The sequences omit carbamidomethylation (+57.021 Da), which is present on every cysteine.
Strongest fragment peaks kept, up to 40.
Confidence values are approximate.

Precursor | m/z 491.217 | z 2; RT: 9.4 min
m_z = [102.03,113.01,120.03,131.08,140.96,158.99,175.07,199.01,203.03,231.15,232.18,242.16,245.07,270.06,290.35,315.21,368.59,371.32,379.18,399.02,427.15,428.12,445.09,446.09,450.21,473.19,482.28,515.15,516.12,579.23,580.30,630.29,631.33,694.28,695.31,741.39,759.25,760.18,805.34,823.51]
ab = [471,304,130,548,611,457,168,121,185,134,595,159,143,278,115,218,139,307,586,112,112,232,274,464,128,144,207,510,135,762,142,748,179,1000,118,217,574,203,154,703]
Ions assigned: 175.07 is y1+ +R, 232.18 is y2+ +G, 379.18 is y3+ +M(ox), 579.23 is y5+ +SL, 290.35 is y5++, 694.28 is y6+ +D, 823.51 is y7+ +E, 158.99 is b2+ +GT, 805.34 is y7-H2O+, 140.96 is b2-H2O+, 270.06 is b3-H2O+, 131.08 is a2+, 482.28 is p-H2O++, 580.30 is y5+ iso1, 695.31 is y6+ iso1
Best candidate: GTEDSLM(ox)GR [near certain]
Theoretical neutral mass: 980.4233 Da; Backbone bonds with an ion: 6 of 8; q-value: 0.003; Protein: Rab11 family-interacting protein 1 (RAB11FIP1, Q6WKZ4); Location: 666-674; Protein's organism: Homo sapiens

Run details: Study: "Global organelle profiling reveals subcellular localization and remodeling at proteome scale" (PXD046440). Species listed for the study: Homo sapiens and Human coronavirus OC43. The sample: strain: HEK293; material: cells. Protease for the digest: trypsin. For these measurements the instrument was Orbitrap Fusion Lumos and fragmentation was done by HCD. MS2 resolution: low (0.5 m/z tolerance).